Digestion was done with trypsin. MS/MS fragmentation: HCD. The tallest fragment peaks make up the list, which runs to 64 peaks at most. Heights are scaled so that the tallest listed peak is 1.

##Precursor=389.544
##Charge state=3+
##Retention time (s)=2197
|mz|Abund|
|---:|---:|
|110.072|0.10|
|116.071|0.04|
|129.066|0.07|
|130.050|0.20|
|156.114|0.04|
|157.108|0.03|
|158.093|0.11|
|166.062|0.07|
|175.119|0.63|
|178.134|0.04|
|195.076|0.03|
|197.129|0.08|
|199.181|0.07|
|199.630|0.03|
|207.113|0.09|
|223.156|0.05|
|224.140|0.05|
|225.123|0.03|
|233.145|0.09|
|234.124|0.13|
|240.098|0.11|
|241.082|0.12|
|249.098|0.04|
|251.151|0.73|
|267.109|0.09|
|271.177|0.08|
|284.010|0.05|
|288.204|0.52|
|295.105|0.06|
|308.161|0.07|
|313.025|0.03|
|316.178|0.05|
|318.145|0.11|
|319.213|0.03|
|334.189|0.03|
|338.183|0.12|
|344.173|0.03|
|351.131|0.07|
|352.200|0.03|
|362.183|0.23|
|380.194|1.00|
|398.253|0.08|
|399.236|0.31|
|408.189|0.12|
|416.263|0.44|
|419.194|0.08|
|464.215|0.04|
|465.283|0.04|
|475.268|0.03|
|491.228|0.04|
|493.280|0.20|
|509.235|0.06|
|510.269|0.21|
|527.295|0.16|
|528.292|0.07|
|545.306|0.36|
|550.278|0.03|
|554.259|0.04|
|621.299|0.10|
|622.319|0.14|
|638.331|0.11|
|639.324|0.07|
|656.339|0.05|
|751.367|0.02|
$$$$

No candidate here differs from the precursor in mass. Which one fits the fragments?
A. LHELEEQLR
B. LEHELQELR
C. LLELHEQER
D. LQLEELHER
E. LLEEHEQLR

LHELEEQLR, choice A. Ion matches (b and y): 9 for A, 6 for B, 1 for C, 1 for D and 6 for E.

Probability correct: 99%
Fragment annotation:
- 175.119: y1
- 288.204: y2
- 416.263: y3
- 545.306: y4
- 251.151: b2
- 380.194: b3
- 493.280: b4
- 622.319: b5
- 751.367: b6
- 157.108: y1-H2O
- 158.093: y1-NH3
- 271.177: y2-NH3
- 398.253: y3-H2O
- 399.236: y3-NH3
- 527.295: y4-H2O
- 656.339: y5-H2O
- 362.183: b3-H2O
- 475.268: b4-H2O
- 223.156: a2
- 352.200: a3
- 465.283: a4
- 249.098: internal-HE-H2O
- 267.109: internal-HE
- 509.235: internal-HELE
- 110.072: imm(H)